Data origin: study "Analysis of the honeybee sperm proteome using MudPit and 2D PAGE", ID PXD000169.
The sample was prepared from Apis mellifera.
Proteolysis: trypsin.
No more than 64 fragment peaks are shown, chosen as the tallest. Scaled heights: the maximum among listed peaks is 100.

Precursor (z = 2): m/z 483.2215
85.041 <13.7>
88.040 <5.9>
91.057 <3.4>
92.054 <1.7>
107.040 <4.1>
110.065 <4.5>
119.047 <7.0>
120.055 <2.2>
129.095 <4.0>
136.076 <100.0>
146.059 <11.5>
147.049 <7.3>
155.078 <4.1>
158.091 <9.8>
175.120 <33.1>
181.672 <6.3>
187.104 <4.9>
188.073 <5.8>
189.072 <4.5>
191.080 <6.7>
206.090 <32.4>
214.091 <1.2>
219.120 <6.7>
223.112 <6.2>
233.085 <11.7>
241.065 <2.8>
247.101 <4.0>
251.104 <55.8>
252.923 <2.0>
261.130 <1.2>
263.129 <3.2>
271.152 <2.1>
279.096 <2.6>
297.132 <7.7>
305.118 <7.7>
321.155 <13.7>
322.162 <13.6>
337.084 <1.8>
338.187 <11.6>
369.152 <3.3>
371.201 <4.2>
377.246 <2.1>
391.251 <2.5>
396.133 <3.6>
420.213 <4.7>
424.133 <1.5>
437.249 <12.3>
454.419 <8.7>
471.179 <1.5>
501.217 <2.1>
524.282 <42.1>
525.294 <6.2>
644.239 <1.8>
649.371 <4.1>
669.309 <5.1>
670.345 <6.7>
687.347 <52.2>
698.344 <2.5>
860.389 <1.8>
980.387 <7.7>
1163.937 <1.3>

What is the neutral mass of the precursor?
A neutral mass of 964.428 Da follows from (m/z − 1.00728) × 2.

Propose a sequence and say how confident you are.
DYYSVYR 99%

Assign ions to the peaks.
a1 (88.040); imm. Y (136.076); y1-NH3 (158.091); y1 (175.120); SV internal (187.104); a2 (251.104); b2 (279.096); y2-NH3 (321.155); y2 (338.187); y3-NH3 (420.213); y3 (437.249); y4 (524.282); y4 13C (525.294); y5 (687.347)

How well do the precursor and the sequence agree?
With a calculated m/z of 483.2218, the error comes to -0.6 ppm.

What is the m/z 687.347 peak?
The signal at m/z 687.347 is annotated y5: the last 5 residues (YSVYR), charge 1+.

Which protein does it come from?
Succinate dehydrogenase [ubiquinone] iron-sulfur subunit, mitochondrial (LOC551917, A0A7M7L1A5), residues 277 to 283.